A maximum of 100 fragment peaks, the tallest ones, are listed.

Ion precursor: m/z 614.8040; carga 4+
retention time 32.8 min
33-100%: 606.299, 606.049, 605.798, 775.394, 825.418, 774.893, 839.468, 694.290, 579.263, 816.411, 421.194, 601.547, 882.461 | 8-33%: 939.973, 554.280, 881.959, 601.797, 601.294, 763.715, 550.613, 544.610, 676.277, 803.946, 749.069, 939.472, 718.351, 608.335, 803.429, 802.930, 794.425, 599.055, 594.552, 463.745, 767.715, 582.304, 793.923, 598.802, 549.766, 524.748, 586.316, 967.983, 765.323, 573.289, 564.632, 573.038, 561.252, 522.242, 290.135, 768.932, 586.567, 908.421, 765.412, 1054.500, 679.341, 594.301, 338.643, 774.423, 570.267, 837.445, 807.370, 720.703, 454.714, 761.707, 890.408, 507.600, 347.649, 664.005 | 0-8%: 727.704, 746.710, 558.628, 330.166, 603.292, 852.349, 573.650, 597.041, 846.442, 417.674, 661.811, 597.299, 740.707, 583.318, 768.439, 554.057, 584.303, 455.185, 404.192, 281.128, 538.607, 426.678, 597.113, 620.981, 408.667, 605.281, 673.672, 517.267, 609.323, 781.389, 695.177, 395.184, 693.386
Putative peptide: AM[+15.9949]TRDSSSGGSIRLITLDGTGAHH, 99%
Modified residues: oxidation on M2 | Formula: C99H166N34O37S | Calculated mass: 2455.1874 Da | Mass error: -0.2 ppm | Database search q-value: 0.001 | From protein: proteasome endopeptidase complex (CHLRE_12g531100v5, A8IVY4) | Protein positions: 180-203 | Peptide ends: one end was not made by the enzyme
Peak identities: 775.394 b15++ 13C; 825.418 b16++; 774.893 b15++; 694.290 y7; 579.263 y6; 816.411 b16-H2O++; 421.194 y4; 882.461 b17++ 13C; 939.973 b18++ 13C; 881.959 b17++; 550.613 b16+++; 676.277 y7-H2O; 939.472 b18++; 718.351 b14++; 803.429 y16++ 13C; 802.930 y16++; 794.425 y16-H2O++ 13C; 599.055 p-CH4SO++++ 13C; 767.715 b23+++; 793.923 y16-H2O++; 598.802 p-CH4SO++++; 967.983 b19++; 765.323 b7; 564.632 y17+++; 561.252 y6-H2O; 522.242 y5; 290.135 y6++; 908.421 y9; 765.412 y15-H2O++; 679.341 b20+++; 338.643 y7-H2O++; 774.423 y15++; 837.445 y17-H2O++; 807.370 y8; 454.714 y9++; 890.408 y9-H2O; 347.649 y7++; 746.710 y22+++; 330.166 internal TLD; 852.349 b8; 597.041 y23++++; 846.442 y17++; 417.674 b8-H2O++; 661.811 b13++; 455.185 b9++; 404.192 y8++; 281.128 y6-H2O++; 426.678 b8++; 395.184 y8-H2O++; 693.386 y13-H2O++

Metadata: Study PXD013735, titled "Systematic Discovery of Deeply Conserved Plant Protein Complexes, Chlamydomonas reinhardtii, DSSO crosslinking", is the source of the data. The biological source of the sample is Chlamydomonas reinhardtii. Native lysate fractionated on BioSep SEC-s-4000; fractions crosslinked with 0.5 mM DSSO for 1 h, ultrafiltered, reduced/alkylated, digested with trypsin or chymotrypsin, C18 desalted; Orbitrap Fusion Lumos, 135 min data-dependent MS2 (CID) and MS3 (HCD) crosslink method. The sample: run type: fraction series; strain: UTEX 90; material: whole-cell native extract; treatment: DSSO crosslinking (0.5 mM, 1 hour); extract: size exclusion chromatography fraction of native extract; fraction: SEC fraction 16. Enzyme used for proteolysis: chymotrypsin. The fragmentation method was CID, and the measurements were made on Orbitrap Fusion Lumos.